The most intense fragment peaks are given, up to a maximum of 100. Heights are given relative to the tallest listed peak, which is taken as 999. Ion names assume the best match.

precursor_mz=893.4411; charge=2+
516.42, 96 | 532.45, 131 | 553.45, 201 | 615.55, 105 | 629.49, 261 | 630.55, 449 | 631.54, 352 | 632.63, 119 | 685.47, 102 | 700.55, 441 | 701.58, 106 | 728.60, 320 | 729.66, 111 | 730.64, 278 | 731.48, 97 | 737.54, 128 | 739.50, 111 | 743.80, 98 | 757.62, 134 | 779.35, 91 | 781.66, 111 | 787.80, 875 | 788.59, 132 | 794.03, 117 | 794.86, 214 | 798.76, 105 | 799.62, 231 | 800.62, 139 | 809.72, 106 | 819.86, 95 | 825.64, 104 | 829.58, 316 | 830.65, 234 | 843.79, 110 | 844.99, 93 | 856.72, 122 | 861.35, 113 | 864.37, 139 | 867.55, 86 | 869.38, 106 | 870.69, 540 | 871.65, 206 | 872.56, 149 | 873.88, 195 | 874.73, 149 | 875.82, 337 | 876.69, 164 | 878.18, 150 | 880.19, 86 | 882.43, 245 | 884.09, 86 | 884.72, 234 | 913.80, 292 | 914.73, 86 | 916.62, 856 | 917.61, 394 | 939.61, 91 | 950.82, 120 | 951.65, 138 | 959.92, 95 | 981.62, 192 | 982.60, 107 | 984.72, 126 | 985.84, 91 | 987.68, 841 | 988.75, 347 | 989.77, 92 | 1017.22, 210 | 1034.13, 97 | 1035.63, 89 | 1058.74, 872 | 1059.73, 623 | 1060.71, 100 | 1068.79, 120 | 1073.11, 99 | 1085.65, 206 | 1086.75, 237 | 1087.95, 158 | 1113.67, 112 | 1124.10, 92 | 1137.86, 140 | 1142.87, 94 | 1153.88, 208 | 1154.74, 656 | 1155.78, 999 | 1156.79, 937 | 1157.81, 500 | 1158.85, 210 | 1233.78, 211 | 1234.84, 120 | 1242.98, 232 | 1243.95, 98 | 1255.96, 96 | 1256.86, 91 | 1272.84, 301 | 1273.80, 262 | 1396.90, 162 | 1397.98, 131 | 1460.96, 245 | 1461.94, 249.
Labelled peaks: 553.45 is y4, 700.55 is y5 +F, 829.58 is y6 +E, 916.62 is y7 +S, 987.68 is y8 +A, 1058.74 is y9 +A, 1272.84 is y11 +DV, 1460.96 is y13 +GM, 787.80 is y14^2+ +I, 629.49 is b6, 728.60 is b7 +V, 799.62 is b8 +A, 870.69 is b9 +A, 1086.75 is b11 +SE, 1233.78 is b12 +F, 1396.90 is b13 +Y, 781.66 is b8-H2O, 884.72 is precursor-H2O^2+, 701.58 is y5 isotope, 729.66 is b7 isotope, 800.62 is b8 isotope, 871.65 is b9 isotope, 917.61 is y7 isotope, 988.75 is y8 isotope, 1059.73 is y9 isotope, 1087.95 is b11 isotope, 1234.84 is b12 isotope, 1273.80 is y11 isotope, 1397.98 is b13 isotope, 1461.94 is y13 isotope
ID: VLIGMDVAASEFYNEK [99%]
PTMs: none; Calculated mass: 1784.8655 Da; Precursor error: +1.2 ppm; Explained intensity: 45%; Backbone bonds with an ion: 11 of 15; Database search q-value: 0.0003; Residues the ladder does not order: V1-L2, G4-M5, N14-K16

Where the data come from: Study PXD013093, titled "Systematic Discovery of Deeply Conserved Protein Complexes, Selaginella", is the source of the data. The sample is from Selaginella moellendorffii. Recorded for this sample: run type: fraction series; material: green tissue; extract: native protein extract, size exclusion chromatography; fraction: SEC fraction 30. Protease used: trypsin. Mass spectrometer: Orbitrap Fusion Lumos. Fragments were measured at unit resolution, so match them within 0.5 m/z.